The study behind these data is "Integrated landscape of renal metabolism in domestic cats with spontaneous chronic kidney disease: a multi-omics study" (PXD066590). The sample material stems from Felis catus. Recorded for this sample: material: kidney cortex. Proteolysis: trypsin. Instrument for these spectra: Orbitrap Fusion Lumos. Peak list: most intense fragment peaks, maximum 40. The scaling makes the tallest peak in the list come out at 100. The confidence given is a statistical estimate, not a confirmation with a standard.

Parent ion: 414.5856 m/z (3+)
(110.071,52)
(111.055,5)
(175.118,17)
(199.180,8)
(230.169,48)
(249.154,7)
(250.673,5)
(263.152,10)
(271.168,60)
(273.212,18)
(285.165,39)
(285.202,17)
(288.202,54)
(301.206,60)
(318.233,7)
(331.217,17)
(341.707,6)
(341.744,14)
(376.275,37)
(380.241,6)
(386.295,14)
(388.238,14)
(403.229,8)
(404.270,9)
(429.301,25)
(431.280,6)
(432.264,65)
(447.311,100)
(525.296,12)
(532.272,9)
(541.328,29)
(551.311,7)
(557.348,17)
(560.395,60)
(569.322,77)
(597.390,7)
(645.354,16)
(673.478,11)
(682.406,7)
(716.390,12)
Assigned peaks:
- 175.12: y1
- 288.20: y2
- 403.23: y3
- 532.27: y4
- 645.35: y5
- 716.39: y6
- 429.30: b2
- 597.39: b4
- 230.17: intact tag
Plausible peptides: {"AK[TMT6plex]PALEDLR": "high, 90%"}
Mods: a TMT 6/10/11-plex tag on K2
Formula: C52[13C]4H97N14[15N]O16
Mass error: +0.6 ppm
Explained intensity: 20%
Protein match: Apolipoprotein A-I (APOA1, A0ABI7YH13)
Organism: Felis catus